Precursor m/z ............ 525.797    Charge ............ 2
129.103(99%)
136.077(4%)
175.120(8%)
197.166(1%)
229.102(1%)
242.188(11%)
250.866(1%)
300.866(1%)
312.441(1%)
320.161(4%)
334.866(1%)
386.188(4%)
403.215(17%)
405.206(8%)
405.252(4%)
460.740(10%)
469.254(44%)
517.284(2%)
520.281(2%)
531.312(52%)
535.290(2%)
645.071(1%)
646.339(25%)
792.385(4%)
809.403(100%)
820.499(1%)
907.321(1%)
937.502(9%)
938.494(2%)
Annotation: {"y1 +R": 175.120, "y3 +PM": 403.215, "y4 +K": 531.312, "y5 +D": 646.339, "y6 +Y": 809.403, "y6²⁺": 405.206, "y7 +K": 937.502, "y7²⁺": 469.254, "b2 +IK": 242.188, "b3 +Y": 405.252, "b4 +D": 520.281, "y3-NH3": 386.188, "y6-NH3": 792.385, "y7-NH3²⁺": 460.740, "parent-NH3²⁺": 517.284, "internal-PM": 229.102, "internal-KYDK": 535.290, "immonium Y": 136.077}
First choice: IKYDKPMR (confidence 99%)
Modified residues: none | Elemental formula: C47H79N13O12S | Calculated mass: 1049.5692 Da | Bonds covered: 6 of 7 | Protein's organism: Homo sapiens | Observed mass: 1049.579 Da

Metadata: The biological source of the sample is Homo sapiens. Peptides were produced with trypsin as the protease. Fragmentation = HCD.